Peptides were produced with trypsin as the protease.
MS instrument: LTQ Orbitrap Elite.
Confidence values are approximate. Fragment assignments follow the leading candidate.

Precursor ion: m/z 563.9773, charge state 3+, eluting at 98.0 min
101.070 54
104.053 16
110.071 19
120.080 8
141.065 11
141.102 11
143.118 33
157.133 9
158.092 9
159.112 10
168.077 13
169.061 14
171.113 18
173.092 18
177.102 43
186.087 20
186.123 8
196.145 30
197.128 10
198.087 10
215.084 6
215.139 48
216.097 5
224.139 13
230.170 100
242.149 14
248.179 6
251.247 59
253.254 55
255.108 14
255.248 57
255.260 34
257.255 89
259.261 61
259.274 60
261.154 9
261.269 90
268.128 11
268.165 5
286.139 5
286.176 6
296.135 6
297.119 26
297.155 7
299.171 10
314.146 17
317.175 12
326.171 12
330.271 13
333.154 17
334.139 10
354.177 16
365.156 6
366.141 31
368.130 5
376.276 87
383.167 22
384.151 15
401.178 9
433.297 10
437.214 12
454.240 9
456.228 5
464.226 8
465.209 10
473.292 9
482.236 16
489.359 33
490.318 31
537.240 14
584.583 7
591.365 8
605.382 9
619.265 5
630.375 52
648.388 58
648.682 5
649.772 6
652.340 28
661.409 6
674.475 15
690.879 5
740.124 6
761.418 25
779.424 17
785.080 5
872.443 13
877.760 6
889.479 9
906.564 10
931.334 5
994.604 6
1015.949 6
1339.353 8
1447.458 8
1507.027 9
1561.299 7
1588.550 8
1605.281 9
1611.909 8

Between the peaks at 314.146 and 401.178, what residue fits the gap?
With a residue mass of 87.032, serine (S) matches the gap of 87.032.

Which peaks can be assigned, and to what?
ion	m/z
y1 +K(+229.16)	376.276
y2 +N	490.318
y3 +T	591.365
y4 +G	648.388
y5 +M	779.424
b2 +QG	186.087
b3 +Q	314.146
b4 +S	401.178
y2-NH3	473.292
y4-H2O	630.375
y5-H2O	761.418
y6-H2O	889.479
b2-H2O	168.077
b2-NH3	169.061
b3-H2O	296.135
b3-NH3	297.119
b4-H2O	383.167
b4-NH3	384.151
b5-H2O	482.236
b7-H2O	652.340
a1	101.070
a2	158.092
internal GLQ	299.171
M immonium	104.053
tag ion	230.170

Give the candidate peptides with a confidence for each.
QGQSVIGLQMGTNK(+229.16)
Assignment confidence: firm, 99%
Alternatives: none

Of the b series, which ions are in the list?
b2, b3 and b4.

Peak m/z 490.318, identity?
Ion: y2. m/z: 490.318. Corresponds to the last 2 residues (NK), charge 1+.

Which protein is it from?
Transgelin (MGAL_10B074503, A0A8B6CWL2), residues 163 to 176.

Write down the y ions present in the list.
y1, y2, y3, y4 and y5.